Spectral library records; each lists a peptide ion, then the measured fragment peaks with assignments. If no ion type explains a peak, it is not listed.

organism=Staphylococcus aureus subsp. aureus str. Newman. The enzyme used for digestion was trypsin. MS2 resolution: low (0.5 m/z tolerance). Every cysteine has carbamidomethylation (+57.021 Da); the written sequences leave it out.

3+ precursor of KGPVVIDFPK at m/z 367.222
227.2 3 y2-NH3
297.7 9 b6 2+
310.2 100 y5 2+
382.2 20 b4
481.4 31 b5
506.3 19 y4
619.4 45 y5
620.5 10 y5 M+1
Assignment confidence: 0.85

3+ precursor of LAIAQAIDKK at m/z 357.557
157.1 7 a2
185.1 9 b2
275.2 5 y2
287.7 2 y5 2+
387.3 10 y7 2+
443.8 100 y8 2+
479.3 34 y9 2+
497.3 2 b5
796.4 2 b8
Assignment confidence: 0.99